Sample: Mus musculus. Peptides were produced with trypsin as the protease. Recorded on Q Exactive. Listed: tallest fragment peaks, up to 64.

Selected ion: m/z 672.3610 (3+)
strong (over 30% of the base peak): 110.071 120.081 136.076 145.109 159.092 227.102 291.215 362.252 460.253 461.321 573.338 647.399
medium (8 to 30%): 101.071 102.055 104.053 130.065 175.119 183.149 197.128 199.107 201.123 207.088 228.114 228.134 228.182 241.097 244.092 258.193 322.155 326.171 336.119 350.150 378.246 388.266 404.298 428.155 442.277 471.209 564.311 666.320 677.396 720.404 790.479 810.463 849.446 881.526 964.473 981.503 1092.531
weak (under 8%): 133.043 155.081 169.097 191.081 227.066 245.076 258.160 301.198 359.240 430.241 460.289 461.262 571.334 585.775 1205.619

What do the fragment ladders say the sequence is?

For the precursor at m/z 672.3610 in charge state 3+, the neutral mass is 2014.061 Da.

y ions in order from the C-terminus, measured from water plus a proton (19.018):
y1 291.215: +272.197 = K(+144.10)
y2 362.252: +71.037 = A
y3 461.321: +99.069 = V
y4 647.399: +186.078 = W
y5 810.463: +163.064 = Y
Remainder from the last y ion to MH+: 1204.61 = residues left unassigned

b series, N-terminal end first, starting from the mass of a proton (1.007):
b 460.253: +459.246 = residues left unassigned
b 573.338: +113.085 = L/I
b 720.404: +147.066 = F
b 849.446: +129.042 = E
b 964.473: +115.027 = D
b 1092.531: +128.058 = Q
b 1205.619: +113.088 = L/I

From these steps alone: <459.246>LFEDQLYWVAK(+144.10). I and L are not distinguished.

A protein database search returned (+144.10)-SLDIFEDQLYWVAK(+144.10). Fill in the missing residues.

Gap 459.246 -> (+144.10)-SLD (459.245)
Total: 2014.066 Da calculated, 2014.061 Da from the precursor.

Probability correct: 99%
What each peak is:
mz,ion
291.215,y1
362.252,y2
461.321,y3
647.399,y4
810.463,y5
460.253,b3
573.338,b4
720.404,b5
849.446,b6
964.473,b7
1092.531,b8
1205.619,b9
227.066,int ED-H2O
244.092,int DQ
245.076,int ED
322.155,int YW-CO
350.150,int YW
101.071,Q immonium
102.055,E immonium
120.081,F immonium
136.076,Y immonium
159.092,W immonium
145.109,intact tag